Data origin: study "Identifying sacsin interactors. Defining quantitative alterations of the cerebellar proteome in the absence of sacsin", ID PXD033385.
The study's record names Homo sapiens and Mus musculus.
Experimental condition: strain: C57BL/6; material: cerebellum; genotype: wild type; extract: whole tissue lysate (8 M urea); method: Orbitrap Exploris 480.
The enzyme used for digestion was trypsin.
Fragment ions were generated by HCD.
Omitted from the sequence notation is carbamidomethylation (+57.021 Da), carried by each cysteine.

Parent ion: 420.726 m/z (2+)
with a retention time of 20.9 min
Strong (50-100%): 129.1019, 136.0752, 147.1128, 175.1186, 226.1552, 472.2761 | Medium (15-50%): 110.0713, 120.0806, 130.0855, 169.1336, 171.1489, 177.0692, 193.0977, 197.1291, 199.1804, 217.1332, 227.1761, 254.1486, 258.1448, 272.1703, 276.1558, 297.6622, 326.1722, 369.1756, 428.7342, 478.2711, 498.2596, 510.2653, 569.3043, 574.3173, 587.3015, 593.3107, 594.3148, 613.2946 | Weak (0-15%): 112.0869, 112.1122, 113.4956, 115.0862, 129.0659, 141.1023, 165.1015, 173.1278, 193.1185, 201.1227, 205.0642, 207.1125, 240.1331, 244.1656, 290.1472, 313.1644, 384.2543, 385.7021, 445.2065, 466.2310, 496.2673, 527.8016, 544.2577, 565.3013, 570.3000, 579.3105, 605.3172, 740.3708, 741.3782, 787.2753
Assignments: y4+ 472.2761, y1-H2O+ 129.1019, y1+ 147.1128, a3+ 226.1552, y1-NH3+ 130.0855, b4+ 369.1756, a2+ 169.1336, b2+ 197.1291, y5+ 587.3015, int(DPL) 326.1722, b3+ 254.1486, y7+ 741.3782, b5+ 466.2310, b6+ 579.3105
Peptide: VPGDPLDK (99%)
Chemical formula: C37H61N9O13
Bonds covered: 7 of 7
Measured neutral mass: 839.437 Da
Cleavage: one end was not made by the enzyme
Residues whose order the peaks leave open: none